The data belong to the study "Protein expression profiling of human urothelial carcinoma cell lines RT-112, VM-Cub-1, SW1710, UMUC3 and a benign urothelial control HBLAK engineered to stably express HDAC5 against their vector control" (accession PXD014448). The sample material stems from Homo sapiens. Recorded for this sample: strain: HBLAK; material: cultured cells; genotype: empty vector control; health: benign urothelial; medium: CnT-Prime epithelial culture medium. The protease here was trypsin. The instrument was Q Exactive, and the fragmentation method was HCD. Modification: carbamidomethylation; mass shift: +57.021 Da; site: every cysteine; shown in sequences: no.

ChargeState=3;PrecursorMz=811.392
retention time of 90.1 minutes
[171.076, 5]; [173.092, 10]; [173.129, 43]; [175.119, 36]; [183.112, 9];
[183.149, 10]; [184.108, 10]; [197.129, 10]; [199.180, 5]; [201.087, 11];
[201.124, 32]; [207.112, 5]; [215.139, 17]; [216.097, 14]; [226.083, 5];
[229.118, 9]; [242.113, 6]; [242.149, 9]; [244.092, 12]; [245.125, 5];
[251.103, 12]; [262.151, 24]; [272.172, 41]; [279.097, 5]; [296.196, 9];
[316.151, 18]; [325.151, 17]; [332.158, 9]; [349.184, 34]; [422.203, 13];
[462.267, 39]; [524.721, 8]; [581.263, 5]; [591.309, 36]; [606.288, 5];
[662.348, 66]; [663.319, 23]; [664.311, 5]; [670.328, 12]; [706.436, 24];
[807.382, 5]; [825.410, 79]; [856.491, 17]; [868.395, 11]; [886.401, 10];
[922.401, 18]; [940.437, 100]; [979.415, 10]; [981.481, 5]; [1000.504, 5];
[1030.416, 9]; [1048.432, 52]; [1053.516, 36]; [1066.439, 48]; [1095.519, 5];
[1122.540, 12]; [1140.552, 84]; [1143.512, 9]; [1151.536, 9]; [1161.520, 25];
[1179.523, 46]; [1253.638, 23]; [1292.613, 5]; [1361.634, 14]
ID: GPP[Oxidation]GPP[Oxidation]GASGDGSLLSLDYAELSSR, probability 0.60; else GP[Oxidation]PGPP[Oxidation]GASGDGSLLSLDYAELSSR, probability 0.15
The fragments leave the site open.
Precursor neutral mass: 2431.154 Da
Peak assignments for the leading candidate: 175.119 y1, 262.151 y2, 349.184 y3, 462.267 y4, 591.309 y5, 662.348 y6, 825.410 y7, 940.437 y8, 1053.516 y9, 1140.552 y10, 1253.638 y11, 325.151 b4, 422.203 b5, 979.415 b12, 1066.439 b13, 1179.523 b14, 1292.613 b15, 245.125 y2-NH3, 332.158 y3-NH3, 1122.540 y10-H2O, 1048.432 b13-H2O, 1161.520 b14-H2O, 1361.634 b16-H2O, 1151.536 a14, 171.076 P[Oxidation]G internal, 173.092 AE-CO internal, 173.129 SL-CO internal, 183.112 SL-H2O internal, 201.087 AE internal, 201.124 SL internal, 216.097 GAS internal, 229.118 LD internal, 242.113 P[Oxidation]GA internal, 251.103 DY-CO internal, 279.097 DY internal, 316.151 SLD internal